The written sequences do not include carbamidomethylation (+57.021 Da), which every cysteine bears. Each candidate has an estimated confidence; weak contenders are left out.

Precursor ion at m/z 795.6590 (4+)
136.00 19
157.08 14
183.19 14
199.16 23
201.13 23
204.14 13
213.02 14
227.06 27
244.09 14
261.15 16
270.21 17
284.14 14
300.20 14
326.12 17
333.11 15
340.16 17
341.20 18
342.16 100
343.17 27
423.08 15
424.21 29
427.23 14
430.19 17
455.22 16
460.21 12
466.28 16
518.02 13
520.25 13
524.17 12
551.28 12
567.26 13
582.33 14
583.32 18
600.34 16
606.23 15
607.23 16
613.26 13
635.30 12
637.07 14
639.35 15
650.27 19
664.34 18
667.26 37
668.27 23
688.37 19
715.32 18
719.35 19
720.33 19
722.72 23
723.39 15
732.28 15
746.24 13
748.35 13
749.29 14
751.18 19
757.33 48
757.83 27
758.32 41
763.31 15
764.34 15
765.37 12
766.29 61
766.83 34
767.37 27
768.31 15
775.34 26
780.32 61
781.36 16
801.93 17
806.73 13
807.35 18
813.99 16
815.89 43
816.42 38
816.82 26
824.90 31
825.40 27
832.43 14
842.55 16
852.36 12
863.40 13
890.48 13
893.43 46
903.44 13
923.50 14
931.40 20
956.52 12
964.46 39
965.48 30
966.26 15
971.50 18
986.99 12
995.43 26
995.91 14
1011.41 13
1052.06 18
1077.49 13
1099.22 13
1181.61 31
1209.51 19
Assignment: RLPNTHLVM[Dioxidation]HGSSSVPEDLLAIINEYGGK
Estimated confidence: 80%
Competing matches: -
Observed mass: 3178.607 Da
Fragment assignments: 136.00 (Y immonium), 204.14 (y2), 244.09 (y3-NH3), 261.15 (y3), 270.21 (b2), 424.21 (y4), 466.28 (b8++), 582.33 (b5), 650.27 (y6-NH3), 667.26 (y6), 688.37 (b12++), 719.35 (b6), 763.31 (y7-NH3 or b21+++), 766.29 (y14++), 775.34 (b14++), 780.32 (y7), 781.36 (y7 13C), 815.89 (y15++), 824.90 (b15++), 832.43 (b7), 893.43 (y8), 964.46 (y9), 965.48 (y9 13C), 995.43 (b18++), 1052.06 (b19++), 1077.49 (y10 or b9-NH3)

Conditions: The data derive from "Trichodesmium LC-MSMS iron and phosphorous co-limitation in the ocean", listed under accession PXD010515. The sample was obtained from Trichodesmium erythraeum IMS101. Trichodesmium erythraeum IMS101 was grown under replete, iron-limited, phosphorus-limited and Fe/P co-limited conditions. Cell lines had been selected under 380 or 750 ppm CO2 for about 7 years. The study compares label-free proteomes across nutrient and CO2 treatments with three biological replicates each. The sample: strain: IMS101. Digestion enzyme: trypsin. Data acquired on Orbitrap Fusion. Fragment m/z values are accurate only to about 0.5.